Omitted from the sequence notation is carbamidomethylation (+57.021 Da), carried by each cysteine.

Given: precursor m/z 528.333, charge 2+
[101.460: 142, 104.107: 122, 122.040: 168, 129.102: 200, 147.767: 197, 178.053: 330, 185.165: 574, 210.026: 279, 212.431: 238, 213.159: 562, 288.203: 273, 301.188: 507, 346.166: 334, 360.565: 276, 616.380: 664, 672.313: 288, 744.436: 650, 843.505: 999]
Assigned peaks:
a(2)	185.165
b(2)	213.159
y(2)	288.203
y(6)	616.380
y(7)	744.436
y(8)	843.505
Top candidate: VIVQSGAIIR
Confidence: probable
Molecular formula: C47H86N14O13
Theoretical neutral mass: 1054.6499 Da
Cleavages seen: 4 of 9
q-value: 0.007
Source protein: Dynactin subunit 5 (DCTN5-p25, Q9VJQ6)
Location: 40-49
Stretches of unproven order: V1-I2, S5-I8, I9-R10

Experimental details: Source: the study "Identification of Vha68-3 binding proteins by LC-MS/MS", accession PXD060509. Material from Drosophila melanogaster was analysed. Experimental condition: strain: S2 cell line; material: cells; extract: anti-HA immunoprecipitate, in-gel digest. Proteins were subjected to digestion with trypsin. MS used: Orbitrap Fusion Lumos. These are deconvoluted peaks, so an ion of higher charge, the precursor included, can appear at its 1+ m/z.